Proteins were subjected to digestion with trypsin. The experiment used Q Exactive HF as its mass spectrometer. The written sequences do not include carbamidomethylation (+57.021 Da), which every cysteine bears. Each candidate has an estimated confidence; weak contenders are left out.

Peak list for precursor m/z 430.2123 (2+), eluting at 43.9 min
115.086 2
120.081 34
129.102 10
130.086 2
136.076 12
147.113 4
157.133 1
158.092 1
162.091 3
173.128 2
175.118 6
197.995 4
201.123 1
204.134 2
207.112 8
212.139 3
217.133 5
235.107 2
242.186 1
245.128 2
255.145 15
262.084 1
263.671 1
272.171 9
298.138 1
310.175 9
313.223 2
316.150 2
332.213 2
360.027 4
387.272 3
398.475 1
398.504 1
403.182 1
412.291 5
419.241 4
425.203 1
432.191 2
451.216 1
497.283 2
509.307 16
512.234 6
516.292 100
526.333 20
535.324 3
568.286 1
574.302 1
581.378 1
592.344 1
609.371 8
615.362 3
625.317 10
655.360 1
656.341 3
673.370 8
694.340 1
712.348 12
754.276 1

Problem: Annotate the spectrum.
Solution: 147.11 is y1, 310.18 is y2, 425.20 is y3, 512.23 is y4, 625.32 is y5, 712.35 is y6, 235.11 is b2, 129.10 is y1-H2O, 130.09 is y1-NH3, 694.34 is y6-H2O, 207.11 is a2, 298.14 is int LSD-H2O, 316.15 is int LSD, 403.18 is int SLSD, 120.08 is imm(F), 136.08 is imm(Y)

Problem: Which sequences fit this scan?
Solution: FSLSDYK
ID confidence: very strong
Looks chimeric with: KLAVNM(ox)VPFPR, charge 3, m/z 429.91; its peaks: 175.12 is y1, 242.19 is b2, 272.17 is y2, 313.22 is b3, 412.29 is b4, 419.24 is y3, 516.29 is y4, 526.33 is b5, 615.36 is y5, 673.37 is b6